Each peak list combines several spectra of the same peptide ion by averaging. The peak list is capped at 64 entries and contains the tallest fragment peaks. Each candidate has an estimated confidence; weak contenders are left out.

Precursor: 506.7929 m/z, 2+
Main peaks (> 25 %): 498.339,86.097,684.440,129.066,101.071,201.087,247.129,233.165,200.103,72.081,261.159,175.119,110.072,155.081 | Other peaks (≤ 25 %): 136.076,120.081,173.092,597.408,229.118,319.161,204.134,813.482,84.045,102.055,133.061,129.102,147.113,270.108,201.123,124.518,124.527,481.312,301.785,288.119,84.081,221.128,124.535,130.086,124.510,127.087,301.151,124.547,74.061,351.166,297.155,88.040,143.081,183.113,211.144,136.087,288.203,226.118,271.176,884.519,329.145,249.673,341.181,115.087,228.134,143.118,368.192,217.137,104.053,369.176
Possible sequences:
1) GAAESVPLIR, 99%
Modified residues: none
Calculated monoisotopic mass: 1011.5713 Da
From protein: 23S rRNA (guanosine-2'-O-)-methyltransferase RlmB (rlmB, P63177)
Taxon: Escherichia coli
Residues the ladder does not order: G1-A2, P7-L8
Annotated peaks: Imm-V (72.08), Imm-E-H2O (84.05), Imm-L/I (86.10), a2 (101.07), Imm-E (102.06), internal AA-CO (115.09), b2 (129.07), internal AA (143.08), internal AE-CO (173.09), y1 (175.12), b3 (200.10), internal AE (201.09), internal PL (211.14), internal AES-H2O (270.11), y2-NH3 (271.18), internal AES (288.12), y2 (288.20), a4 (301.15), b4 (329.15), y4-NH3 (481.31), y4 (498.34), y5 (597.41), y6 (684.44), y7 (813.48), y8 (884.52)

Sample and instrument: The sample was taken from Escherichia coli. Tandem mass spectra were obtained by HCD.